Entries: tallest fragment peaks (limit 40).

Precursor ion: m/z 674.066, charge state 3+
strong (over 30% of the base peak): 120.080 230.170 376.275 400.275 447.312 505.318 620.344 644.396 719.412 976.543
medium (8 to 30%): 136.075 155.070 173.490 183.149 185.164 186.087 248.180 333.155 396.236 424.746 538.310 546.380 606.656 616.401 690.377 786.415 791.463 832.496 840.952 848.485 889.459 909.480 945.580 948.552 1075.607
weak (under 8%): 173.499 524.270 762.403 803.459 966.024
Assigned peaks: 376.275 (y1 +K[TMT6plex]) | 505.318 (y2 +E) | 620.344 (y3 +D) | 719.412 (y4 +V) | 832.496 (y5 +L) | 945.580 (y6 +L) | 400.275 (b2 +[TMT6plex]-GL) | 644.396 (b4 +PF) | 791.463 (b5 +F) | 848.485 (b6 +G) | 976.543 (b7 +Q) | 1075.607 (b8 +V) | 616.401 (a4) | 948.552 (a7) | 186.087 (int GQ) | 333.155 (int FGQ) | 120.080 (Imm-F) | 230.170 (tag ion)
Peptide call: [TMT6plex]-GLPFFGQVLLVDEK[TMT6plex] (firm, 99%)
Mods: a TMT 6/10/11-plex tag on the N-terminus and a TMT 6/10/11-plex tag on K14
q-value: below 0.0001
Stretches of unproven order: G1-L2, P3-F4

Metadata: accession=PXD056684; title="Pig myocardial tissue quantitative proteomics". Material from Sus scrofa domesticus was analysed. Sample conditions: strain: Large White; material: myocardial tissue. Peptides were produced with trypsin as the protease. Instrument used: Orbitrap Fusion. Fragmentation used: HCD.